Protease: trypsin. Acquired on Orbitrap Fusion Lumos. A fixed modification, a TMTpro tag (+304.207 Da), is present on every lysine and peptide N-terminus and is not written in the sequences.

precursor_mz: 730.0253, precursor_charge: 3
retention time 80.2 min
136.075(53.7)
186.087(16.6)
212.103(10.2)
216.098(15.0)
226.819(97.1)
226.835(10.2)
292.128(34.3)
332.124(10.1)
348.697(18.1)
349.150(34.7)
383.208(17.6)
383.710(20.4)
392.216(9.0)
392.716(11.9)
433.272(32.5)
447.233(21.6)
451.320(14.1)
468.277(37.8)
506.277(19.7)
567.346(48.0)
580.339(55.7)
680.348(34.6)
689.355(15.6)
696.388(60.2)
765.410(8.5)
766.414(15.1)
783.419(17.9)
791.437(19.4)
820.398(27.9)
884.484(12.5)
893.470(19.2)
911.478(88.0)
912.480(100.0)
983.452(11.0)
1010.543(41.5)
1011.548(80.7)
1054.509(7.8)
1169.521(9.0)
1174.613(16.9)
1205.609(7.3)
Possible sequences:
- QFPNIDN[Deamidated]AYMELGTNR: high, 98%
Mods: deamidation on N7 | Formula: C89[13C]7H147N23[15N]2O31S | Intensity explained: 22% | Bond coverage: 9 of 15 | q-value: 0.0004 | Measured neutral mass: 2187.054 Da | Residues whose order the peaks leave open: P3-N4, I5-D6, E11-L12, G13-R16
Ions assigned:
immonium Y: 136.075
b1: 433.272
y4: 447.233
b2: 580.339
y6: 689.355
b4: 791.437
y7: 820.398
y8: 983.452
y9: 1054.509
y10: 1169.521
b8: 1205.609